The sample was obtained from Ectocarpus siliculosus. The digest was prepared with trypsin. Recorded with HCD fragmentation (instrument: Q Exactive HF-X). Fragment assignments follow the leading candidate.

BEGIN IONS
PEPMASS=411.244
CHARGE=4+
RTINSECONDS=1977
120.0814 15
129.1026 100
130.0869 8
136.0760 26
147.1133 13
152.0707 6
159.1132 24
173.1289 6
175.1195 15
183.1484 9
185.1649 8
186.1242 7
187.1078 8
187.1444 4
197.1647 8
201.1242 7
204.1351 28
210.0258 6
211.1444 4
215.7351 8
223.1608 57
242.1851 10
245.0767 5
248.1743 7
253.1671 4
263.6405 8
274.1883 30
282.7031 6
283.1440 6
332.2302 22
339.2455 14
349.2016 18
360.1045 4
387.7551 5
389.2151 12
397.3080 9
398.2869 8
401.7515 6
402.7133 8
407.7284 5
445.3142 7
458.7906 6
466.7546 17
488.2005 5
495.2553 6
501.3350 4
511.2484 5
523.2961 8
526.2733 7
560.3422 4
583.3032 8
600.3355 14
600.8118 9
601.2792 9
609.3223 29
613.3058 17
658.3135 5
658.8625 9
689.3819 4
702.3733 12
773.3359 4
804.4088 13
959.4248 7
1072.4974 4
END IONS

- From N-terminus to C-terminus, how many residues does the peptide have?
  Peptide length = 14 residues.

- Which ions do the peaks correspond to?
  175.1195 y1+ +R, 274.1883 y2+ +V, 389.2151 y3+ +D, 526.2733 y4+ +H, 263.6405 y4++, 613.3058 y5+ +S, 398.2869 b3+ +LRK, 248.1743 b4++ +P, 458.7906 b8++, 253.1671 b2-NH3+, 401.7515 b7-NH3++

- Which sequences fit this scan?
  LRKPPLNPLSHDVR
Estimated confidence: 99%
Could also be: none
Probably mixed in: KLSVGDLKDEDLKGK (4+, m/z 411.98): 147.1133 y1+, 204.1351 y2+, 242.1851 b2+, 332.2302 y3+, 445.3142 y4+, 560.3422 y5+, 600.3355 b6+, 689.3819 y6+, 804.4088 y7+